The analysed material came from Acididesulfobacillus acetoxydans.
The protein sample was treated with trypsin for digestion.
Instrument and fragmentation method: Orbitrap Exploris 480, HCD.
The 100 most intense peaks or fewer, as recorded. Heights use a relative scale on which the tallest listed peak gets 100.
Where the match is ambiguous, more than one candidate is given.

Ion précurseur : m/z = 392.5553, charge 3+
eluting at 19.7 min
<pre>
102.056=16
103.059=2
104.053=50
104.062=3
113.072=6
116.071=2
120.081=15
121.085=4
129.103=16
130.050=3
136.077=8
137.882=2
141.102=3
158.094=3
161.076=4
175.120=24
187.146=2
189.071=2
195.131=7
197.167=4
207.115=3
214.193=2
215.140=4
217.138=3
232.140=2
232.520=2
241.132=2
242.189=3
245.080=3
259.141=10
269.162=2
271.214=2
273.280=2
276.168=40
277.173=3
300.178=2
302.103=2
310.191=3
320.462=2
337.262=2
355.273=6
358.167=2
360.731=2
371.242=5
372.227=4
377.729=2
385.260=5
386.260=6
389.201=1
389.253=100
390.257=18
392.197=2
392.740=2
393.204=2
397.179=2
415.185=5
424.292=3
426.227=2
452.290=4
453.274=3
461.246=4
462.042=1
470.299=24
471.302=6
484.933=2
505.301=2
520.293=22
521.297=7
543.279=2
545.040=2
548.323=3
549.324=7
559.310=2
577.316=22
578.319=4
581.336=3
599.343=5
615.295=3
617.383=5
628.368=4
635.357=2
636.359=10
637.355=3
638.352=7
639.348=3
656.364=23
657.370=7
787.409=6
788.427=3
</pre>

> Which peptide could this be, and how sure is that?
KLLDEGMLTR (confident, 99%)

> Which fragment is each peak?
102.056 immonium E, 103.059 immonium E isotope, 104.053 immonium M, 158.094 y_1-NH3+, 161.076 internal-GM-CO, 175.120 y_1+, 187.146 internal-LT-CO, 189.071 internal-GM, 195.131 y_3++, 214.193 a_2+, 215.140 internal-LT, 242.189 b_2+, 245.080 internal-DE, 259.141 y_2-NH3+, 276.168 y_2+, 277.173 y_2+ isotope, 300.178 b_5++, 337.262 b_3-H2O+, 355.273 b_3+, 371.242 y_3-H2O+, 372.227 y_3-NH3+, 389.253 y_3+, 390.257 y_3+ isotope, 415.185 internal-LDEG, 452.290 b_4-H2O+, 453.274 b_4-NH3+, 470.299 b_4+, 471.302 b_4+ isotope, 520.293 y_4+, 521.297 y_4+ isotope, 559.310 y_5-H2O+, 577.316 y_5+, 578.319 y_5+ isotope, 581.336 b_5-H2O+, 599.343 b_5+, 628.368 a_6+, 638.352 b_6-H2O+, 656.364 b_6+, 657.370 b_6+ isotope, 787.409 b_7+

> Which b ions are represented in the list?
b2, b3, b4, b5, b6 and b7.

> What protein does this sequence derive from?
Uncharacterized protein (DEACI_2496, A0A8S0XXK7), residues 10 to 19.

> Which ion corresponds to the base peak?
The identity of the m/z 389.253 peak is y_3+: the last 3 residues (LTR), charge 1+.

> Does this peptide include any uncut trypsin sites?
No cut occurred after K1, so the count is 1.